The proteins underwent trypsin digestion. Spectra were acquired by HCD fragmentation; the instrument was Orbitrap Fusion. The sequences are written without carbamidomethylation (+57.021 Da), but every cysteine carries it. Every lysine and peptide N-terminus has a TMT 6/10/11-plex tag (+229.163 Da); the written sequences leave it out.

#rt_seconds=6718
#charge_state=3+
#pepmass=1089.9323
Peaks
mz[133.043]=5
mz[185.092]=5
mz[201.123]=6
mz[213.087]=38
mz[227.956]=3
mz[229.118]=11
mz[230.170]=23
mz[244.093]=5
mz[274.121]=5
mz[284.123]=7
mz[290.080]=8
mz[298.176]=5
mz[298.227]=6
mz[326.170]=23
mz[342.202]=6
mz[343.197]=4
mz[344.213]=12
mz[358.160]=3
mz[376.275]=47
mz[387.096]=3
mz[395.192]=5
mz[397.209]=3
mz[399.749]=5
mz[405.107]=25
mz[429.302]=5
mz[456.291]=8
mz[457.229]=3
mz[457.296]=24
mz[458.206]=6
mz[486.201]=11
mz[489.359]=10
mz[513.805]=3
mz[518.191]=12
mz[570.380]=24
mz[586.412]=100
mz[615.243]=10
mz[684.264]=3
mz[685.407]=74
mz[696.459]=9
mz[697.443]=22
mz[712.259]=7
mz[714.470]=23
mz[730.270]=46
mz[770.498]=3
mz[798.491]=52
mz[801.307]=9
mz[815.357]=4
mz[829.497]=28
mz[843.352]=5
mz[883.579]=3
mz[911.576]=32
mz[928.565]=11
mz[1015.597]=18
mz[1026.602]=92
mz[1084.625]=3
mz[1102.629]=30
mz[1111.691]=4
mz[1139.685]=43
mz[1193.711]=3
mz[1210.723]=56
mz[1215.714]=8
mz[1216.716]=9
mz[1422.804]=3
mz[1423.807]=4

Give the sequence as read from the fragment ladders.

Since the precursor at m/z 1089.9323 has charge 3+, its neutral mass is 3266.775 Da.

y series, read from the C-terminus, beginning at water plus a proton (19.018):
y1 376.275: +357.257 = K(+229.16)
y2 489.359: +113.084 = L/I
y3 586.412: +97.053 = P
y4 714.470: +128.058 = Q
y5 829.497: +115.027 = D
y6 928.565: +99.068 = V
y7 1015.597: +87.032 = S
y8 1102.629: +87.032 = S
y9 1215.714: +113.085 = L/I
End of the y ladder to MH+: 2052.07 = a gap that this step does not resolve

From a start of one proton (1.007), the b ions read from the N-terminal end:
b1 344.213: +343.206 = N with the terminal +229.16
b2 457.296: +113.083 = L/I
b3 570.380: +113.084 = L/I
b4 685.407: +115.027 = D
b5 798.491: +113.084 = L/I
b6 911.576: +113.085 = L/I
b7 1026.602: +115.026 = D
b8 1139.685: +113.083 = L/I
b9 1210.723: +71.038 = A
b11 1422.804: +212.081 = a gap (could be D + P, in either order)

From b 1422.804, y 1215.714 and the neutral mass: 630.27 = a gap that this step does not resolve

What the steps support is NLLDLLDLA<gap 212.081><gap 630.27>LSSVDQPLK; they leave the rest open. L = Leu or Ile.

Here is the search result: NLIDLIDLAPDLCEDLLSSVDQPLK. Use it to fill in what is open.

- PD: calculated 212.080, observed 212.081
- LC[Carbamidomethyl]EDL: calculated 630.268, observed 630.27
Calculated mass 3266.773 Da; observed 3266.775 Da.

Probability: 99%
Matched peaks: C(cam) immonium (133.043), internal PD-CO (185.092), internal LS (201.123), internal PD (213.087), internal ID (229.118), cleaved tag (230.170), internal DQ (244.093), internal LC (274.121), internal APD (284.123), internal CE (290.080), internal PDL (326.170), internal LID (342.202), b1 (344.213), internal EDL (358.160), y1 (376.275), internal CED-H2O (387.096), internal DLAP (397.209), internal CED (405.107), a2 (429.302), internal DLID (457.229), b2 (457.296), internal PDLC (486.201), y2 (489.359), internal DLCE (518.191), b3 (570.380), y3 (586.412), internal PDLCE (615.243), b4 (685.407), y4-H2O (696.459), y4-NH3 (697.443), y4 (714.470), internal PDLCED (730.270), a5 (770.498), b5 (798.491), y5 (829.497), a6 (883.579), b6 (911.576), y6 (928.565), y7 (1015.597), b7 (1026.602), y8-H2O (1084.625), y8 (1102.629), a8 (1111.691), b8 (1139.685), b9 (1210.723), y9 (1215.714), y9 iso1 (1216.716), b11 (1422.804), b11 iso1 (1423.807)